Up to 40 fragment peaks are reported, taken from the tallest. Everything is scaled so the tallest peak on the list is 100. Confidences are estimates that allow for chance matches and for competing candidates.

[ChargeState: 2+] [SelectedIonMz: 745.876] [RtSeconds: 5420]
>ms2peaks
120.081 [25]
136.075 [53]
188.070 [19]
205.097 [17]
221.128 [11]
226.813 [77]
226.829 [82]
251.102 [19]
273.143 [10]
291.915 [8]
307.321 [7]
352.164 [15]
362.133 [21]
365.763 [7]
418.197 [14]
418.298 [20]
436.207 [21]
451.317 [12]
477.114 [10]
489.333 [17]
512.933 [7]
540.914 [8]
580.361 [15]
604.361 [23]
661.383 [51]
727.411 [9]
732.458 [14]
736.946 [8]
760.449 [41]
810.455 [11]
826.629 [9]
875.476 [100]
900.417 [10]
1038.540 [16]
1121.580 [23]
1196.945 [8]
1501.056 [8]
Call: [TMTpro]-LADGVDYTFW
Conf.: very high, 99%
PTMs: a TMTpro tag on the N-terminus | Molecular formula: C65[13C]7H100N12[15N]2O20 | Source protein: Copper-containing nitrite reductase (Bd2608, Q6MK08) | Position in protein: 67-76 | Neutral mass: 1489.737 Da
Ion assignments: 120.081 F immonium | 136.075 Y immonium | 205.097 y(1) | 352.164 y(2) | 418.298 b(1) | 489.333 b(2) | 604.361 b(3) | 661.383 b(4) | 732.458 a(5) | 760.449 b(5) | 875.476 b(6) | 1038.540 b(7) | 1121.580 b(8)-18

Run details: Protein cleavage by trypsin. MS used: Orbitrap Fusion Lumos.